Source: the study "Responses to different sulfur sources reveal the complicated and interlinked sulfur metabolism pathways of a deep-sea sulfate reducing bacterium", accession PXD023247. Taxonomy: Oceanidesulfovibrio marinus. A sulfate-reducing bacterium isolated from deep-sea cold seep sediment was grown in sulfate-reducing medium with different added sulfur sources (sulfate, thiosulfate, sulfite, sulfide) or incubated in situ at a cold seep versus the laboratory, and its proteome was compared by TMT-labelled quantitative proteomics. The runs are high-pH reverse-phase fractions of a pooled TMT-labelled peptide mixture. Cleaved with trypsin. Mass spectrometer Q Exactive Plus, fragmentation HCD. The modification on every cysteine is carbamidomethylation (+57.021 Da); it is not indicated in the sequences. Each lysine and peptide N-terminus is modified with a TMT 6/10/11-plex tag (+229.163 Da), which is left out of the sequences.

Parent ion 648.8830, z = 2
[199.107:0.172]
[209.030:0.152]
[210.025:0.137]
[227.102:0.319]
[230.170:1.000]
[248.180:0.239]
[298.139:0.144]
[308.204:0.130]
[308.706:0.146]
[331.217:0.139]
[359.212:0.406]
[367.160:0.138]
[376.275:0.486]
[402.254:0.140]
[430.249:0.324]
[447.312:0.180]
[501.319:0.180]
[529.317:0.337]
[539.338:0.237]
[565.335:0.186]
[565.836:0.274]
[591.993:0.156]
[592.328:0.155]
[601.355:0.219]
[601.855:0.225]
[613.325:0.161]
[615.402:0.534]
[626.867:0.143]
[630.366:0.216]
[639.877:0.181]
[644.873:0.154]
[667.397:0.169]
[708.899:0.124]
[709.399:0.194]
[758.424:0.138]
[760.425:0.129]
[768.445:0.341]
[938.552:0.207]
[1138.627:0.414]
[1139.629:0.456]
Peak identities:
| m/z | ion |
|---|---|
| 376.275 | y1 |
| 539.338 | y2 |
| 667.397 | y3 |
| 768.445 | y4 |
| 938.552 | y6 |
| 359.212 | b1 |
| 430.249 | b2 |
| 529.317 | b3 |
| 630.366 | b4 |
| 758.424 | b5 |
| 331.217 | a1 |
| 402.254 | a2 |
| 501.319 | a3 |
| 639.877 | p-H2O++ |
| 230.170 | whole tag |
Best candidate: EAVTQYK, probability 99%
Mods: only the fixed ones
Precursor error: +1.8 ppm
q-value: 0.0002
Taxon: Oceanidesulfovibrio marinus
Precursor neutral mass: 1295.751 Da
Order not fixed by the main ion series: none